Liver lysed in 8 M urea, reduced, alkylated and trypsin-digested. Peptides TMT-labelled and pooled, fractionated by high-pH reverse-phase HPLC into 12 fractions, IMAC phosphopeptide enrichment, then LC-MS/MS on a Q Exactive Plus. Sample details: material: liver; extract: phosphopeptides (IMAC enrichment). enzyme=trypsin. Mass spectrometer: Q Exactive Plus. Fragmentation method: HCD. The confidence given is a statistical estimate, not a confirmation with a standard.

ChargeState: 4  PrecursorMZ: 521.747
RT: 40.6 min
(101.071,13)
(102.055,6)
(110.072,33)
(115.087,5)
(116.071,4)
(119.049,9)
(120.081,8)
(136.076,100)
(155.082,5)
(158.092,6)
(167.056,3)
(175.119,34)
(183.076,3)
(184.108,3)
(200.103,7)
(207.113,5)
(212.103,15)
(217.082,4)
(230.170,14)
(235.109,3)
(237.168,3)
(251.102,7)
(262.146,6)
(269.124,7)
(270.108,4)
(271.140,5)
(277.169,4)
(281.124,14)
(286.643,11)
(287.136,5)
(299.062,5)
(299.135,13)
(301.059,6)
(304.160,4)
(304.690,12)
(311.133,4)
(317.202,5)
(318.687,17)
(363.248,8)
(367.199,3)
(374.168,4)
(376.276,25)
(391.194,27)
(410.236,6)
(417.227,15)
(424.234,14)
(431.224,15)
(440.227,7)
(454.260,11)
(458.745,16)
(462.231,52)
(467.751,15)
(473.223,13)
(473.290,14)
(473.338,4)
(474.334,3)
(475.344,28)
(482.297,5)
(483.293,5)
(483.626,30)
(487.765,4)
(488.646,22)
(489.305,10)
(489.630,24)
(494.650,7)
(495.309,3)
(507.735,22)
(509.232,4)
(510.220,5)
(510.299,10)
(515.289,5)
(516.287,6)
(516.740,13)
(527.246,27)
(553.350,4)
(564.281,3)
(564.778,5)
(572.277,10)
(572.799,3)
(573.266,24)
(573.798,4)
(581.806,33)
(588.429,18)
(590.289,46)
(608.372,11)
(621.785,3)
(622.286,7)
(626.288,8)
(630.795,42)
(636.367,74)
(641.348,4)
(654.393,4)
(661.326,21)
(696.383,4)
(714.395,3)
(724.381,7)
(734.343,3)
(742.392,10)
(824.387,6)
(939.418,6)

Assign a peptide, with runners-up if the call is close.
1. (tmt)-SHS(ph)LPNSLDYAQASER, almost certain, 98%

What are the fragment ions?
136.076 imm. Y; 636.367 b4-H3PO4; 462.231 y4; 590.289 y5; 630.795 b9^2; 175.119 y1; 581.806 b9-H3PO4^2; 110.072 imm. H; 391.194 y3; 527.246 internal PNSLD; 573.266 y5-NH3; 507.735 b7-H2O^2; 661.326 y6; 318.687 b4-H3PO4^2; 212.103 internal PN; 467.751 b7-H3PO4^2; 281.124 internal PNS-H2O; 230.170 cleaved tag; 424.234 b6-H3PO4^2; 101.071 imm. Q; 473.223 b6^2; 516.740 b7^2; 299.135 internal PNS; 286.643 y5-H2O^2; 454.260 b2; 572.277 y5-H2O; 622.286 b9-NH3^2; 200.103 internal AQ; 824.387 y7; 262.146 b3-H3PO4^2; 102.055 imm. E; 158.092 y1-NH3; 939.418 y8; 207.113 internal YA-CO; 317.202 b1; 271.140 internal AQA; 287.136 y2-NH3; 564.778 b8-H2O^2 M+1; 217.082 internal SE; 304.160 y2; 311.133 b3^2; 374.168 y3-NH3; 235.109 internal YA; 734.343 b4; 184.108 internal PN-CO; 564.281 b8-H2O^2; 621.785 b9-H2O^2

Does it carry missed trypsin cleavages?
No missed cleavages.

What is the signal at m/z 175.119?
It is y1 at m/z 175.119: the last residue (R), charge 1+.

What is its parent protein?
Regulator of microtubule dynamics protein 3 (Rmdn3, Q3UJU9), residues 44 to 59.